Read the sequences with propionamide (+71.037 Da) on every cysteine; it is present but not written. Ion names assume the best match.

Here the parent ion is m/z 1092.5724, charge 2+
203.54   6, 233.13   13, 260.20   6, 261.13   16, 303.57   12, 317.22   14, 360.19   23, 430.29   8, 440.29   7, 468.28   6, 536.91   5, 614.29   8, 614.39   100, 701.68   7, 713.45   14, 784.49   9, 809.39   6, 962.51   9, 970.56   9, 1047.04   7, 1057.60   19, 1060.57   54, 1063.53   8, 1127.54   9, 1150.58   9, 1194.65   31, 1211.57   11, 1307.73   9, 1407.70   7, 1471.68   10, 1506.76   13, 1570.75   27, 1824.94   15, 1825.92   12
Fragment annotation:
614.39: y6
1060.57: precursor-CH4SO²⁺
1194.65: y11
1570.75: b14
360.19: b3
1057.60: y10
261.13: b2
1824.94: y17
713.45: y7
317.22: y3
1506.76: b14-CH4SO
233.13: a2
1471.68: b13
970.56: y9
1307.73: y12
784.49: y8
1127.54: b10
962.51: y18²⁺
1063.53: b10-CH4SO
430.29: y4
468.28: internal-PSLGL
260.20: y2
Candidate: M[Oxidation]LVSSEDVLHSWAVPSLGLK - 99%
Mods: oxidation on M1 | Molecular formula: C98H158N24O30S | Calculated mass: 2183.1296 Da | Precursor error: +0.3 ppm | Explained intensity: 81% | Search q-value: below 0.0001 | Stretches of unproven order: M1-L2, S4-V8, P15-S16, L19-K20

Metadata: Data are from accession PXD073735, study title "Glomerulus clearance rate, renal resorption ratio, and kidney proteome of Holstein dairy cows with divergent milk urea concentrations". Biological source: Bos taurus. Enzyme used for proteolysis: trypsin. Mass spectrometer used: Q Exactive HF.